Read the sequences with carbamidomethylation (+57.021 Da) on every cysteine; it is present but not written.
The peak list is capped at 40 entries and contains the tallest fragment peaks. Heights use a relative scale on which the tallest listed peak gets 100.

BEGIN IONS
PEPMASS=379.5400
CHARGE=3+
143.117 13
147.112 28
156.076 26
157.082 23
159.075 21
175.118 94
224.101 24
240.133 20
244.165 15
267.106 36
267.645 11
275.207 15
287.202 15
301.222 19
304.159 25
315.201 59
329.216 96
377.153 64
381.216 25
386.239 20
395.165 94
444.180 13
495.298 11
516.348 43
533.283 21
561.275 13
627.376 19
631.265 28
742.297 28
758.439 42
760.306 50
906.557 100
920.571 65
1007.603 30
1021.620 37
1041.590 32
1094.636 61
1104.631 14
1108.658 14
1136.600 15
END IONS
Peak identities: 147.112 -> y1, 275.207 -> y2, 516.348 -> y4, 267.106 -> b2, 395.165 -> b3, 386.239 -> y3-17, 627.376 -> y5-18, 377.153 -> b3-18, 1136.600 -> precursor
Top hit: HEQPELQKK (confidence 99%)
Formula: C49H81N15O16; Calculated monoisotopic mass: 1135.5986 Da; Matched intensity: 24%; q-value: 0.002; Precursor neutral mass: 1135.598 Da; Peptide ends: one end was not made by the enzyme

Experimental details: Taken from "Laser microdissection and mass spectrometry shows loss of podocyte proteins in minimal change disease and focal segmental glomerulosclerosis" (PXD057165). Sample source (organism): Homo sapiens. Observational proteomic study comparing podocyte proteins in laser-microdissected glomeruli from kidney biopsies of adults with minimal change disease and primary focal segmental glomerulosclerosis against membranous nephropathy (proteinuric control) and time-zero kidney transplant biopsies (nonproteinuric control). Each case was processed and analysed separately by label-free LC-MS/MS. Sample conditions: material: kidney glomeruli (laser-microdissected, FFPE biopsy); clinical group: control (time zero kidney transplant). Proteins were subjected to digestion with trypsin. Measurements were performed with Q Exactive as the instrument.